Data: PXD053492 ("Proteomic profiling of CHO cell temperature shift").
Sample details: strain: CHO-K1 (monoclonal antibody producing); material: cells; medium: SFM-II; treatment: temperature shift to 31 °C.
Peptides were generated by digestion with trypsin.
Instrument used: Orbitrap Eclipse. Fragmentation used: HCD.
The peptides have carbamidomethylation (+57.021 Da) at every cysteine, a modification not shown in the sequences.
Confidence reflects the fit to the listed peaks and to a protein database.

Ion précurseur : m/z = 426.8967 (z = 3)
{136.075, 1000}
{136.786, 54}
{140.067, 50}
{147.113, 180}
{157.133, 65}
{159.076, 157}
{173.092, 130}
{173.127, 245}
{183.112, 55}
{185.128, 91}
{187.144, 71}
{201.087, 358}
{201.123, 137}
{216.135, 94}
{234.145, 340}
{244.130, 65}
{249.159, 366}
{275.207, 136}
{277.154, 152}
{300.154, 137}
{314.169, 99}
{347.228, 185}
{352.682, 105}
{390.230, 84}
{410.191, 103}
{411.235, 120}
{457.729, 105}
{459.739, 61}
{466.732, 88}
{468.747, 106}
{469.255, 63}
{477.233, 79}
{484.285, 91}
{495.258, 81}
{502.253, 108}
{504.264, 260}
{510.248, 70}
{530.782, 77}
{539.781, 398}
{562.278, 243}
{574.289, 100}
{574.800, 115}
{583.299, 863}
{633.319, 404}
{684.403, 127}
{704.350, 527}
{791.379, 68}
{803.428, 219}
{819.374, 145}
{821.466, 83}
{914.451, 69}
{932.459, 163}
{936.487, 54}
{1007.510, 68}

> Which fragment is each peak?
147.113 -> y(1)+; 234.145 -> y(2)+; 347.228 -> y(3)+; 484.285 -> y(4)+; 684.403 -> y(6)+; 821.466 -> y(7)+; 411.235 -> y(7)++; 936.487 -> y(8)+; 468.747 -> y(8)++; 504.264 -> y(9)++; 539.781 -> y(10)++; 583.299 -> y(11)++; 201.123 -> b(2)+; 932.459 -> b(9)+; 466.732 -> b(9)++; 216.135 -> y(2)-H2O+; 459.739 -> y(8)-H2O++; 495.258 -> y(9)-H2O++; 530.782 -> y(10)-H2O++; 574.289 -> y(11)-H2O++; 183.112 -> b(2)-H2O+; 914.451 -> b(9)-H2O+; 457.729 -> b(9)-H2O++; 173.127 -> a(2)+; 159.076 -> int(SA)

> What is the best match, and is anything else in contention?
LSAADHSLHLSK [very high]
Likely also present: YLAEVAAGDDKK [z=3] - 275.207 -> y(2)+; 277.154 -> b(2)+; 477.233 -> b(4)+; 562.278 -> y(5)+; 633.319 -> y(6)+; 803.428 -> y(8)+